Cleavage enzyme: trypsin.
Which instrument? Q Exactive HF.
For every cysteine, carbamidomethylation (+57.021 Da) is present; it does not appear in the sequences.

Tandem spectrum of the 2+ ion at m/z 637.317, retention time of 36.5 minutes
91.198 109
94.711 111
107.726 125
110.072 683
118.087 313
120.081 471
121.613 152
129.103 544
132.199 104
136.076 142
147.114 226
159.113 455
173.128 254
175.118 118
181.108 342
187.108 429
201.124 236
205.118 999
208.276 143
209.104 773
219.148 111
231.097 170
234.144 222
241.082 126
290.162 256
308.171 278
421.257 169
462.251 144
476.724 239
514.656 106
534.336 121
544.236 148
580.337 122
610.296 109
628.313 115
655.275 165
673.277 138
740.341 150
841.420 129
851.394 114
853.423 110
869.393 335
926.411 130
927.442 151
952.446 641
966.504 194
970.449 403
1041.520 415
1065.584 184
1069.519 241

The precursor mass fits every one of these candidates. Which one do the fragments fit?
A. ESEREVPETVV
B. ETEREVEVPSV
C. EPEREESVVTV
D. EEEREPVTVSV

Choice D, EEEREPVTVSV. How many b and y ions match? 1 for A, 4 for B, 1 for C and 7 for D.

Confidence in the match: 99%
Peaks accounted for: y1 118.09; y2-H2O 187.11; y2 205.12; a2 231.10; b2-H2O 241.08; b8-H2O^2 476.72; b4 544.24; precursor-H2O^2 628.31; b5-H2O 655.28; b5 673.28; b7-H2O 851.39; b7 869.39; b8-H2O 952.45; b8 970.45; a9 1041.52; b9 1069.52
Probable co-eluting peptide: HAVIIYDDLSK/2 at m/z 637.34, with y1 147.11; b2 209.10; y2 234.14; b3 308.17; b4 421.26; b5 534.34; y6 740.34; y9 1065.58